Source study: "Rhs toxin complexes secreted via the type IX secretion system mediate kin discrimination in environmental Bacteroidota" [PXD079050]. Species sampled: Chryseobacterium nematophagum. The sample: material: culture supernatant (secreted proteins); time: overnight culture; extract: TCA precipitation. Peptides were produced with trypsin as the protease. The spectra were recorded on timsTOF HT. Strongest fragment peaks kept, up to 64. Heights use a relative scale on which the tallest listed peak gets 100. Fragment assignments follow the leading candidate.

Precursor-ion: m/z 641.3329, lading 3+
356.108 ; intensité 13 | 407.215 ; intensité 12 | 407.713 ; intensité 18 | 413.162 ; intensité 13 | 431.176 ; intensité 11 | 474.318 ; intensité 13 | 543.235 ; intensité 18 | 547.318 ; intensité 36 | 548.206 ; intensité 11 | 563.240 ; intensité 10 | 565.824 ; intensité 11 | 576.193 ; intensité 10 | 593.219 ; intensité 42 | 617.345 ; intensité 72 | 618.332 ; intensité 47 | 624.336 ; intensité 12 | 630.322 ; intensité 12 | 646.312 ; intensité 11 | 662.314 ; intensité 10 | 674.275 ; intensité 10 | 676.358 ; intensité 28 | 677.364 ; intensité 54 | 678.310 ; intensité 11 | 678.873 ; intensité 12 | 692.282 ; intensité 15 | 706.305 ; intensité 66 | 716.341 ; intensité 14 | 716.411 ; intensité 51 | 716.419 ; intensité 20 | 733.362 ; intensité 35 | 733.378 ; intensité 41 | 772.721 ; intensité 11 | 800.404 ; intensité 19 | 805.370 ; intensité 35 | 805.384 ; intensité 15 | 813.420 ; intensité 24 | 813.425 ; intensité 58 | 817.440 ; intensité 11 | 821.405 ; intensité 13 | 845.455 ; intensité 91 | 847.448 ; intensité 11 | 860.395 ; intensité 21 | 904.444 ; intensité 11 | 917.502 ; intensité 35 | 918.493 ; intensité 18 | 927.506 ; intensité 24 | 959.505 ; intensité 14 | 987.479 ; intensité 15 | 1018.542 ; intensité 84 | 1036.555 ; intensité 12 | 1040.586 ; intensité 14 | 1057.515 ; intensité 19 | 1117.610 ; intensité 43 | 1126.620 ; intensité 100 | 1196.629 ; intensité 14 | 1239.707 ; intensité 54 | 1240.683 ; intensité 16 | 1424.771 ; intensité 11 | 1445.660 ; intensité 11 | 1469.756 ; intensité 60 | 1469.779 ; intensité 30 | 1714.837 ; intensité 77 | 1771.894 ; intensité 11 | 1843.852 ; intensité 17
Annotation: 733.378 [y6] | 917.502 [y8] | 1018.542 [y9] | 1117.610 [y10] | 543.235 [b5] | 706.305 [b6] | 805.370 [b7] | 904.444 [b8] | 716.341 [y6-17] | 987.479 [b9-18] | 678.310 [a6]
What it could be:
* IEGDQYVVTAINETLEK, high, 90%
Elemental formula: C84H136N20O31; Calculated monoisotopic mass: 1920.9680 Da; Share of listed intensity explained: 21%; Measured neutral mass: 1920.977 Da; Stretches of unproven order: I1-Q5, A10-I11, N12-K17